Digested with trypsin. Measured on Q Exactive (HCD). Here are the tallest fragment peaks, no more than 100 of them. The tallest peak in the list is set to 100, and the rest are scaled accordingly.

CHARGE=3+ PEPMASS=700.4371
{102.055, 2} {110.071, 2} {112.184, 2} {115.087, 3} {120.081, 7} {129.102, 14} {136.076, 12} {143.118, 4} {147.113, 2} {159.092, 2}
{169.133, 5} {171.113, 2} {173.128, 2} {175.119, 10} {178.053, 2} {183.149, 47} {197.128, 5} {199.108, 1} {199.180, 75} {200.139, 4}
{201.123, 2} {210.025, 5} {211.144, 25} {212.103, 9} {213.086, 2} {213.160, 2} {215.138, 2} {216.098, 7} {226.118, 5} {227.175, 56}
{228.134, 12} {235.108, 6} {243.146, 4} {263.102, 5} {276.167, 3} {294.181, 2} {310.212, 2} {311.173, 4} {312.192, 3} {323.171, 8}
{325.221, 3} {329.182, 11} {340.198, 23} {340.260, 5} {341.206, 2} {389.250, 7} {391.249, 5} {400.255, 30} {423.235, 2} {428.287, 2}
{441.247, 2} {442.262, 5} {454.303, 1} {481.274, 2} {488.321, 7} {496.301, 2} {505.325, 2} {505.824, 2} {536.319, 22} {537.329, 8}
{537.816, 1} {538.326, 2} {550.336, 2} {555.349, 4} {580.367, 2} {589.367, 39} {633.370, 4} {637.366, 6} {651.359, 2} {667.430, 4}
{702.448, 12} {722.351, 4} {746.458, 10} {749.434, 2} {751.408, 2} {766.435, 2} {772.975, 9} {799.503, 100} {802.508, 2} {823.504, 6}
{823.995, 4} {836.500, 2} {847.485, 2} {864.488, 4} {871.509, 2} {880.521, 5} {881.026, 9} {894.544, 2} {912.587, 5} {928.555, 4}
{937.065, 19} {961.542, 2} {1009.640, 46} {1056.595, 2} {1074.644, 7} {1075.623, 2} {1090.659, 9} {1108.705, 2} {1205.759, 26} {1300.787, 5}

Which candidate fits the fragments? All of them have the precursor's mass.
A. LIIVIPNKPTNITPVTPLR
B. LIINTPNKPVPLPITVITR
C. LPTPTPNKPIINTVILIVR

B, that is, LIINTPNKPVPLPITVITR. Matched b and y fragment ions: 5 for A, 26 for B and 4 for C.

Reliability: firm, 99%
Ions assigned: y1 (175.12), y2 (276.17), y3 (389.25), y4 (488.32), y5 (589.37), y6 (702.45), y7 (799.50), y7++ (400.26), y8 (912.59), y9 (1009.64), y9++ (505.33), y10 (1108.71), y11 (1205.76), y12++ (667.43), y14++ (772.98), y15++ (823.50), y16++ (880.52), y17++ (937.07), b2 (227.18), b3 (340.26), b4 (454.30), b5 (555.35), b8 (894.54), b9++ (496.30), b10 (1090.66), b12 (1300.79), y7-H2O++ (391.25), y16-H2O++ (871.51), y17-NH3++ (928.56), b5-NH3 (538.33), a2 (199.18), internal PV-CO (169.13), internal TP-CO (171.11), internal TV-CO (173.13), internal PL-CO (183.15), internal PV (197.13), internal TP (199.11), internal IN-CO (200.14), internal TV (201.12), internal PL (211.14), internal PN (212.10), internal VI (213.16), internal IT (215.14), internal NT (216.10), internal IN (228.13), internal NK (243.15), internal PVP (294.18), internal VPL (310.21), internal INT-H2O (311.17), internal PIT (312.19), internal KPV (325.22), internal INT (329.18), internal PNK (340.20), internal TPNK (441.25), internal PNKPV (536.32), internal PNKPVP (633.37), y9++ isotope (505.82), y16++ isotope (881.03)